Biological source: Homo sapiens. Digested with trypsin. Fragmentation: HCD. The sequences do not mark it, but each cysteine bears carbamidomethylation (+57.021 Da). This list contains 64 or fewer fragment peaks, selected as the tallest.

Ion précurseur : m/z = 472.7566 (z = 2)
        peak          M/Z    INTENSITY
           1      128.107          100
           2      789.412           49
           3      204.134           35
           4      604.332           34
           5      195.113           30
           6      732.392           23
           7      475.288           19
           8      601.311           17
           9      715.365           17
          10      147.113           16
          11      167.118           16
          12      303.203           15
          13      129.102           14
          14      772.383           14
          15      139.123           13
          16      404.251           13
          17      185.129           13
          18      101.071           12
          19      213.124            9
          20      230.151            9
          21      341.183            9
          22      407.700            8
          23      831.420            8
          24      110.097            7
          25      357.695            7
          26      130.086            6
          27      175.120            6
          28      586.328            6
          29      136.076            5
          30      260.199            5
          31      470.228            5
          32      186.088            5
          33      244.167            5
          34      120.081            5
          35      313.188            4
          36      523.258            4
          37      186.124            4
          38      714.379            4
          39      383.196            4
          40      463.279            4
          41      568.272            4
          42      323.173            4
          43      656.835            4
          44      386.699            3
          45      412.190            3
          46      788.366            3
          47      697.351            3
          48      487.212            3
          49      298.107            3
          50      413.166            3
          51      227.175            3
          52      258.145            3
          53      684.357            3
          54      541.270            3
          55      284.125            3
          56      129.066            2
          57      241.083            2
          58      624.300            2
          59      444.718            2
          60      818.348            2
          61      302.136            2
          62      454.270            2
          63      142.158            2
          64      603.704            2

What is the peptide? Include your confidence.
  [+42.0106]-LGQEATVGK, 99%

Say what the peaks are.
147.113 y(1) +K
204.134 y(2) +G
303.203 y(3) +V
404.251 y(4) +T
475.288 y(5) +A
604.332 y(6) +E
732.392 y(7) +Q
789.412 y(8) +G
213.124 b(2) +[+42.0106]-LG
341.183 b(3) +Q
470.228 b(4) +E
541.270 b(5) +A
129.102 y(1)-H2O
130.086 y(1)-NH3
186.124 y(2)-H2O
586.328 y(6)-H2O
714.379 y(7)-H2O
715.365 y(7)-NH3
357.695 y(7)-H2O 2+
772.383 y(8)-NH3
386.699 y(8)-NH3 2+
195.113 b(2)-H2O
323.173 b(3)-H2O
523.258 b(5)-H2O
624.300 b(6)-H2O
128.107 a(1)
185.129 a(2)
313.188 a(3)
186.088 internal GQ
258.145 internal TVG
284.125 internal EAT-H2O
302.136 internal EAT
101.071 Q immonium

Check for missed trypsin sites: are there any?
Missed sites: 0.

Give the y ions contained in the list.
y1, y2, y3, y4, y5, y6, y7 and y8.

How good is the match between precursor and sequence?
The theoretical value, m/z 472.7560, yields a relative error of +1.3 ppm.